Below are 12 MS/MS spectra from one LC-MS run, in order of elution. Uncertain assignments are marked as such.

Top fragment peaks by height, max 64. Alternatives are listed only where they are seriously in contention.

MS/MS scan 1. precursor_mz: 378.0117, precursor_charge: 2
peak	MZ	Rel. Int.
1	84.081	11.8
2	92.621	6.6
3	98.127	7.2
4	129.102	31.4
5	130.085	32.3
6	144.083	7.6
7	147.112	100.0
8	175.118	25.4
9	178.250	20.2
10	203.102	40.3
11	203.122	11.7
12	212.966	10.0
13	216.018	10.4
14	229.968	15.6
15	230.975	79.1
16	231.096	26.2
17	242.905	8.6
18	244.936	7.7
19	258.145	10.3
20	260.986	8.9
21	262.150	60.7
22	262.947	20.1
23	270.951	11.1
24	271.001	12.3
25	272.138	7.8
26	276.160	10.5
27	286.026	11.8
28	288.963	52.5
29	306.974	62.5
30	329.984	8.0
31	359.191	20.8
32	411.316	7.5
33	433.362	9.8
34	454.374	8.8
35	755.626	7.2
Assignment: unidentified

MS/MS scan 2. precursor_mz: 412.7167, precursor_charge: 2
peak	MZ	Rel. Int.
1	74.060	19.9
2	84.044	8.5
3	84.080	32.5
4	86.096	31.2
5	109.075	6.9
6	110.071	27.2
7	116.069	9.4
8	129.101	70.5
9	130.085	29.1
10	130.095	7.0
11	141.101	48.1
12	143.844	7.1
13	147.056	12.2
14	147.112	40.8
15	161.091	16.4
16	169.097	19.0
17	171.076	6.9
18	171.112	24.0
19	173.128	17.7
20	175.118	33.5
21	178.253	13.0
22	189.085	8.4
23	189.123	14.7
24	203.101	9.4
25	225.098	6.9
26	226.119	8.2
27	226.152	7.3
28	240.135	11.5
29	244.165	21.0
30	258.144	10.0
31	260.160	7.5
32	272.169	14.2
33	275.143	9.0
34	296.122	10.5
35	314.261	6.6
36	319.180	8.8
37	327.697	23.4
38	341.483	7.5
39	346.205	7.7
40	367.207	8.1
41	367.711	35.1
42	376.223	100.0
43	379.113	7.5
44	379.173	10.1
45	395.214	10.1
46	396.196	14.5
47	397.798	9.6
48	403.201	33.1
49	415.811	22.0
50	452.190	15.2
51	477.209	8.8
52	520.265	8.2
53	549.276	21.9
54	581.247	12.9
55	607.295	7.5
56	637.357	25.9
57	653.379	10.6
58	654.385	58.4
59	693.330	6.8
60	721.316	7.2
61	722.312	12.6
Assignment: unknown

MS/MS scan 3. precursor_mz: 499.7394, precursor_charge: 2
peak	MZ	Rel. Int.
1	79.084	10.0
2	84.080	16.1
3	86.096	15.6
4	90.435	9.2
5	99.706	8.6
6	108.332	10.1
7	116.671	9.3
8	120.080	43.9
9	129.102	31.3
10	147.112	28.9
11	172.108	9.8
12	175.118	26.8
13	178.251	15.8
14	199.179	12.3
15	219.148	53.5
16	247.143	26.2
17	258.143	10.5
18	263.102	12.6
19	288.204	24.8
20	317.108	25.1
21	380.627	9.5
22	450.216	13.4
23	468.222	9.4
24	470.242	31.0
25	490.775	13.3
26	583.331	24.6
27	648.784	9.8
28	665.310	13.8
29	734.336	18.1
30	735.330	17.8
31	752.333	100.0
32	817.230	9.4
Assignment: FVSSQTC[+71.0371]R
Posterior probability: 0.65
Also possible: anything else 0.35
Fragment annotation:
752.333,y_6
219.148,a_2
120.080,imm. F
175.118,y_1
247.143,b_2
665.310,y_5
450.216,y_3

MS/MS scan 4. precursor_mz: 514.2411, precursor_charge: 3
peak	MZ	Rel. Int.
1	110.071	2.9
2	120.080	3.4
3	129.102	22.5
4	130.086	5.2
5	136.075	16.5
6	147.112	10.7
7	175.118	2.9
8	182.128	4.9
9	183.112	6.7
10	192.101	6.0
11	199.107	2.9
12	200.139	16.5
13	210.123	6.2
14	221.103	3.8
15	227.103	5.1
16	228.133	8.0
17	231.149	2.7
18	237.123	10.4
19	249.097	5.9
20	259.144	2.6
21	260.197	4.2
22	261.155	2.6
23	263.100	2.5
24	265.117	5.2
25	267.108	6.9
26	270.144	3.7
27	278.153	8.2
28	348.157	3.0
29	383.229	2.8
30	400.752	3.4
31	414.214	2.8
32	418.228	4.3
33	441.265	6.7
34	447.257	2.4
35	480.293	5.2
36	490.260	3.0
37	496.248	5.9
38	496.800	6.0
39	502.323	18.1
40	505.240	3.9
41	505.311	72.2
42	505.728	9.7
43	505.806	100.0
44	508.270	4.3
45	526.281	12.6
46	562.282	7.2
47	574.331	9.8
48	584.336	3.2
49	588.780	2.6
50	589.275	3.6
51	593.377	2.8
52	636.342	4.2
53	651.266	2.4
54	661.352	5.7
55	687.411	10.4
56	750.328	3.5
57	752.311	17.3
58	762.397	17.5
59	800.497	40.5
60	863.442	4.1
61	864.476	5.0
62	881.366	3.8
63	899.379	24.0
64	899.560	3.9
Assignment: no reliable match
Part of the spectrum fits: YTTVDSVNK (2+, m/z 513.76): y_1 147.112, y_2 261.155, b_2 265.117, y_4 447.257, y_5 562.282, y_6 661.352, y_7 762.397, y_8 863.442

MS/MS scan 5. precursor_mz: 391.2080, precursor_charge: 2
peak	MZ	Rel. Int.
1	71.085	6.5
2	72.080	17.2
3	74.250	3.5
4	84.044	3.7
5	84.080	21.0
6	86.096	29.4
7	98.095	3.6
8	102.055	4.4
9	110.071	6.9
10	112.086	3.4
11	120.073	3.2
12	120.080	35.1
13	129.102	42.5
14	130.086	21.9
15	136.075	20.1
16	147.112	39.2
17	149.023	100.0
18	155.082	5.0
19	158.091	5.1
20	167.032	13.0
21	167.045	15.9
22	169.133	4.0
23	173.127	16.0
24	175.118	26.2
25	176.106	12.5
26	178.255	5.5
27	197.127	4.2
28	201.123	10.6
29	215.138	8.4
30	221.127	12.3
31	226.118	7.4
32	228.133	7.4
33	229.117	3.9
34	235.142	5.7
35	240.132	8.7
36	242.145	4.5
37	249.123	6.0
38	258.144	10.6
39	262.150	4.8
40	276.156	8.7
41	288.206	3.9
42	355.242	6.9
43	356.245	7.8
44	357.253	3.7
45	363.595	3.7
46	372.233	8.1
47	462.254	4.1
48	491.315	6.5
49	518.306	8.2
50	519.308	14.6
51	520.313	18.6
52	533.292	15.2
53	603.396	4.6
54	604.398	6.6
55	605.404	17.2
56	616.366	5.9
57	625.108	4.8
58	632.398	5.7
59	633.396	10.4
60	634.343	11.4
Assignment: FTASVEK
Posterior probability: 0.85
Also possible: anything else 0.15
Chemical formula: C35H56N8O12; Calculated mass: 780.4018 Da; Precursor mass error: -0.4 ppm; Order not shown by the fragments: S4-V5
Fragment annotation:
129.102,y_1-18
147.112,y_1
120.080,imm. F
130.086,y_1-17
84.080,imm. K-17
72.080,imm. V
533.292,y_5
221.127,a_2
634.343,y_6
258.144,y_2-18
276.156,y_2
249.123,b_2
102.055,imm. E
462.254,y_4
84.044,imm. E-18

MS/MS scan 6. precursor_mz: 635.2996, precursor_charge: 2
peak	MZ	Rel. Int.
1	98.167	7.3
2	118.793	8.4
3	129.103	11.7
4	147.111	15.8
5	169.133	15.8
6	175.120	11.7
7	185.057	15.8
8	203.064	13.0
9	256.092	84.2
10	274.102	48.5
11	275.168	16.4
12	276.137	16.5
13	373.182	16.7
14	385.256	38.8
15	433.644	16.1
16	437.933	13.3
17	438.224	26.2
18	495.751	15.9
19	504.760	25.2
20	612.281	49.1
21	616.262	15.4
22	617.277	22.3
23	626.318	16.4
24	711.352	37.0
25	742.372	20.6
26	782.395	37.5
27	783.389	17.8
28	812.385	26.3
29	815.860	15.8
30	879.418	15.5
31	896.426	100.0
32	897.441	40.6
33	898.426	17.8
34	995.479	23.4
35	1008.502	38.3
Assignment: not identified

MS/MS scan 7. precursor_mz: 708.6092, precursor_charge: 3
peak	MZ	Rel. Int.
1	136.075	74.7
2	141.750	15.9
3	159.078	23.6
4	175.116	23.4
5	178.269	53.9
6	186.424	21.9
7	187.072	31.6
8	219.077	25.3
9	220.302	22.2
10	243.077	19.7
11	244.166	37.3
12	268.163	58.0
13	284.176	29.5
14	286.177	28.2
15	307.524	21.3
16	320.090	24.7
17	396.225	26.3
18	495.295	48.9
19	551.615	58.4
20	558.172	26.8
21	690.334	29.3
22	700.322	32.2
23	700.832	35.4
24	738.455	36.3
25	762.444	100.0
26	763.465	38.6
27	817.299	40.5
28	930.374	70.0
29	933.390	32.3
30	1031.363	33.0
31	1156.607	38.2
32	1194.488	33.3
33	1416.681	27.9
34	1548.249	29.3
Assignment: unassigned

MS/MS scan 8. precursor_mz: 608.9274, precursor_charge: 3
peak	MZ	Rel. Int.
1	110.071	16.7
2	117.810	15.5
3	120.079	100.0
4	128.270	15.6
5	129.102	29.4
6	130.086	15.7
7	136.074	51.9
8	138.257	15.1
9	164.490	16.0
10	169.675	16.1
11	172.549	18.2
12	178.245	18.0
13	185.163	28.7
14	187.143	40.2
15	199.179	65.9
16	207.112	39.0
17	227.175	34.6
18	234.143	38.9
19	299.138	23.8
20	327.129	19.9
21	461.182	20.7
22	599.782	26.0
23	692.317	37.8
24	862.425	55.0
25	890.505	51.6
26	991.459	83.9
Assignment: no reliable match

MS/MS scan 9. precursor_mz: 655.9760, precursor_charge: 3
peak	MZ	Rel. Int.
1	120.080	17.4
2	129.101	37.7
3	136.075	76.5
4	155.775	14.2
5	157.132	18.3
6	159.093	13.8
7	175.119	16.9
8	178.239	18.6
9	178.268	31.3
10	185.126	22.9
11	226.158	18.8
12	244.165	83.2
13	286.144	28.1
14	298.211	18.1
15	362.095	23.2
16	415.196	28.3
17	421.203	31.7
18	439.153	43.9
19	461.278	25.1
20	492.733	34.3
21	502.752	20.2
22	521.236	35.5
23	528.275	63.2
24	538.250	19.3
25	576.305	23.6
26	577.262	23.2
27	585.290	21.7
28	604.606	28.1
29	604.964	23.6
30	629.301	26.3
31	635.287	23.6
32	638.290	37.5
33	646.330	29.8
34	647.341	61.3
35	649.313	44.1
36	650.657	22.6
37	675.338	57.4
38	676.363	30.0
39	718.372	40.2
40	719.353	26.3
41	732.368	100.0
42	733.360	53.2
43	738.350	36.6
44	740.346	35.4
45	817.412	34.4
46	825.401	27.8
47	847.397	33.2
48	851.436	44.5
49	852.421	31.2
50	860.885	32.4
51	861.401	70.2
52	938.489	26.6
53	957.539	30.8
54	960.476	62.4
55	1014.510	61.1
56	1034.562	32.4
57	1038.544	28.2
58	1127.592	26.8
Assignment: none found

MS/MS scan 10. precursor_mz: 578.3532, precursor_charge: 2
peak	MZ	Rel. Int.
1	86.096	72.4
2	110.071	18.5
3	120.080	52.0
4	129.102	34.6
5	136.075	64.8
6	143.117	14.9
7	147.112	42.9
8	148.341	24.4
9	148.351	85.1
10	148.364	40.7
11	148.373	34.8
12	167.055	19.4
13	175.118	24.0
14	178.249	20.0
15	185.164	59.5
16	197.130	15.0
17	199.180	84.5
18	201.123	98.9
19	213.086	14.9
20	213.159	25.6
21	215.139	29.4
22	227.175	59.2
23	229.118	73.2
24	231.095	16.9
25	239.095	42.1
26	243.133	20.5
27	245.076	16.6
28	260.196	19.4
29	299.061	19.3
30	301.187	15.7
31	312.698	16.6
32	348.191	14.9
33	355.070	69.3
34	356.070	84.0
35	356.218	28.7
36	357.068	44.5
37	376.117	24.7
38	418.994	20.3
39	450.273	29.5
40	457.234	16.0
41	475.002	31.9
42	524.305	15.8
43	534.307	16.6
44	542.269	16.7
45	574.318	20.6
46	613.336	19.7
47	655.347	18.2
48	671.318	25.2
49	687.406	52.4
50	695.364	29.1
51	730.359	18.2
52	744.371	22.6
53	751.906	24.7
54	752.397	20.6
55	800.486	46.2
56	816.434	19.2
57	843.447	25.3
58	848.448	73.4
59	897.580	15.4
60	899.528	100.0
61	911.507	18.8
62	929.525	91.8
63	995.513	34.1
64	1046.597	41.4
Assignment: ILEIIEQAVK
Posterior probability: 0.85
Also possible: anything else 0.15
Chemical formula: C53H94N12O16; Calculated mass: 1154.6911 Da; Precursor mass error: +0.7 ppm; Order not shown by the fragments: E6-V9
Fragment annotation:
929.525,y_8
199.180,a_2
86.096,imm. L/I
227.175,b_2
687.406,y_6
800.486,y_7
147.112,y_1
129.102,y_1-18
356.218,b_3
574.318,y_5
911.507,y_8-18

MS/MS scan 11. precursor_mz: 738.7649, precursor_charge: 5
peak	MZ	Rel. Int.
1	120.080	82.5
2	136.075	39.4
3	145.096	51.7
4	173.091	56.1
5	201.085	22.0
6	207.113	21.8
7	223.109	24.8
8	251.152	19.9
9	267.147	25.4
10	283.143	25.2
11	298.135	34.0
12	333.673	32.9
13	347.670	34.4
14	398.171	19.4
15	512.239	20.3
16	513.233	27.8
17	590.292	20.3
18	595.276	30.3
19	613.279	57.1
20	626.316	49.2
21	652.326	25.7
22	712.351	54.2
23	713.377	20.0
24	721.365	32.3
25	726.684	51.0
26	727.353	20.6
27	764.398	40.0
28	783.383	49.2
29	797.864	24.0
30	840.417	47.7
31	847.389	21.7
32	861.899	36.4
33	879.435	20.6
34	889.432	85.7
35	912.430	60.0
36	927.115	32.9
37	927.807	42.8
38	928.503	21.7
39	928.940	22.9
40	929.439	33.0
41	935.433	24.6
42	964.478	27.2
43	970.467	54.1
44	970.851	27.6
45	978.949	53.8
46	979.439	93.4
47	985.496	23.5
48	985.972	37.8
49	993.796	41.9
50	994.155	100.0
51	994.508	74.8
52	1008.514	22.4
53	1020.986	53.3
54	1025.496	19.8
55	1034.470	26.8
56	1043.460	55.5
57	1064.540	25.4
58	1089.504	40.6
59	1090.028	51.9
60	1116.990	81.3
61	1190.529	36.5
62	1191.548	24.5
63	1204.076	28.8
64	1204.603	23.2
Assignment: HLNM[+15.9949]TVAELFLDIHAIYEEQQGSRNSKPNYR
Posterior probability: 0.85
Also possible: anything else 0.15
Chemical formula: C161H249N47O51S; Calculated mass: 3688.8056 Da; Precursor mass error: -4.7 ppm; Order not shown by the fragments: H1-L2, N3-M4, F10-N25, S26-R31
Fragment annotation:
120.080,imm. F
912.430,b_8
613.279,b_5
712.351,b_6
783.383,b_7
764.398,y_6
136.075,imm. Y
347.670,b_6-18^2+
298.135,b_5-18^2+
595.276,b_5-18
512.239,b_4
251.152,b_2
1025.496,b_9

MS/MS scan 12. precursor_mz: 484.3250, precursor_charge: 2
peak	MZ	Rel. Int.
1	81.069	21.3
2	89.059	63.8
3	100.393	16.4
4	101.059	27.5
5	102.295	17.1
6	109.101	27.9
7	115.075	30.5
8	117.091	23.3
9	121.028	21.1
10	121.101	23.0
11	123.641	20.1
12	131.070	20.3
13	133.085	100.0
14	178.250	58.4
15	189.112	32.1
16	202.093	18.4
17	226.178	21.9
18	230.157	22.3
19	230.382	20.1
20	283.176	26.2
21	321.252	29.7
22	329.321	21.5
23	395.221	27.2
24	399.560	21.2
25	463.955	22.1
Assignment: unassigned

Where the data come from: Experimental condition: organism: Saccharomyces cerevisiae. Proteolysis was carried out with trypsin. These are HCD spectra.